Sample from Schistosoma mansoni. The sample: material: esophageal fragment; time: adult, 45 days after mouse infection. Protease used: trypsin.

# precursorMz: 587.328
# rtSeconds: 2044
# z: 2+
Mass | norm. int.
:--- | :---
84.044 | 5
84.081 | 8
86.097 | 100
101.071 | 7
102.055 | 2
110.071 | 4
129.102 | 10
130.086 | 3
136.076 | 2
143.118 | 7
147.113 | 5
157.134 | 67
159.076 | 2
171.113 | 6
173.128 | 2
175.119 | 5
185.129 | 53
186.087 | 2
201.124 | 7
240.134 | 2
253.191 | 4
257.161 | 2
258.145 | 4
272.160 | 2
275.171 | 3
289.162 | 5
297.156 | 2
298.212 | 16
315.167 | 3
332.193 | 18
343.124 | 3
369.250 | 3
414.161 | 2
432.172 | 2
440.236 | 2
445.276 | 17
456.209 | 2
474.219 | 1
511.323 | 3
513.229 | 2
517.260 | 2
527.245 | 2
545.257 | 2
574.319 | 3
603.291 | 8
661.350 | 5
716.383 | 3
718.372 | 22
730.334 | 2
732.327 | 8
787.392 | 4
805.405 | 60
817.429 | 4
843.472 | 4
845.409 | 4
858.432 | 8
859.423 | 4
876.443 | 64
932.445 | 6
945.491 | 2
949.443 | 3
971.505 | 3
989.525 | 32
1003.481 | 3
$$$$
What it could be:
- AIIASGSELGQK - firm
Elemental formula: C50H88N14O18; Calculated monoisotopic mass: 1172.6401 Da; Matched intensity: 84%; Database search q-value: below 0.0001; Source protein: Adenylate kinase 2 (Smp_061940, A0A3Q0KGQ7); Location: 56-67; Precursor neutral mass: 1172.641 Da; Order not fixed by the main ion series: A1-I2
Ions assigned: 84.044 is imm E-H2O, 84.081 is imm K-NH3, 86.097 is imm L/I, 101.071 is imm Q, 102.055 is imm E, 129.102 is y1-H2O, 130.086 is y1-NH3, 143.118 is internal LG-CO, 147.113 is y1, 157.134 is a2, 159.076 is internal AS, 171.113 is internal LG, 185.129 is b2, 186.087 is internal GQ, 257.161 is y2-H2O, 258.145 is y2-NH3, 272.160 is internal IAS, 275.171 is y2, 298.212 is b3, 315.167 is y3-NH3, 332.193 is y3, 369.250 is b4, 445.276 is y4, 574.319 is y5, 661.350 is y6, 718.372 is y7, 787.392 is y8-H2O, 805.405 is y8, 858.432 is y9-H2O, 859.423 is y9-NH3, 876.443 is y9, 989.525 is y10